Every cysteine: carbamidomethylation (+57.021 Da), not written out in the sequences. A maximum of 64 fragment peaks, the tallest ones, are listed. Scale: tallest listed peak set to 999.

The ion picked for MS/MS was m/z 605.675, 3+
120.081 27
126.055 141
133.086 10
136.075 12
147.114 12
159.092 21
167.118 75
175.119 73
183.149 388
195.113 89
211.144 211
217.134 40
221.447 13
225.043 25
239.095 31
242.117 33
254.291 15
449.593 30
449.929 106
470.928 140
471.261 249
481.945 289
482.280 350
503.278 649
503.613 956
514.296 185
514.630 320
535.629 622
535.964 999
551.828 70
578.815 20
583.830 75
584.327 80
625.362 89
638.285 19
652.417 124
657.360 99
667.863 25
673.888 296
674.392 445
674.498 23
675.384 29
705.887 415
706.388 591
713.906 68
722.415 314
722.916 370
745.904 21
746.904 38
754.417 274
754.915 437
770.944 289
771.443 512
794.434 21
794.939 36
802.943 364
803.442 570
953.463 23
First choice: PLPPPFGPGM[Oxidation]RPPLGLR (confidence 0.99)
Mods: oxidation on M10; Elemental formula: C85H135N23O19S; From protein: Transport and Golgi organization protein 1 homolog (MIA3, Q5JRA6); Taxon: Homo sapiens; Precursor neutral mass: 1814.003 Da; Residues the ladder does not order: P1-L2, G9-R11, P12-L16
Matched peaks:
120.081 → immonium F
175.119 → y(1)
183.149 → a(2)
211.144 → b(2)
503.278 → y(14)+++
503.613 → y(14)+++ 13C
535.629 → y(15)+++
535.964 → y(15)+++ 13C
551.828 → y(11)-CH4SO++
583.830 → y(11)++
584.327 → y(11)++ 13C
625.362 → y(12)-CH4SO++
652.417 → y(6)
657.360 → y(12)++
673.888 → y(13)-CH4SO++
674.392 → y(13)-CH4SO++ 13C
705.887 → y(13)++
706.388 → b(7)
722.415 → y(14)-CH4SO++
722.916 → y(14)-CH4SO++ 13C
745.904 → y(14)-NH3++
754.417 → y(14)++
754.915 → y(14)++ 13C
770.944 → y(15)-CH4SO++
771.443 → y(15)-CH4SO++ 13C
794.434 → y(15)-NH3++
794.939 → y(15)-NH3++ 13C
802.943 → y(15)++
803.442 → b(8)

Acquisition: Biological source: Homo sapiens. The protease here was trypsin. The technique used to fragment the peptides was HCD.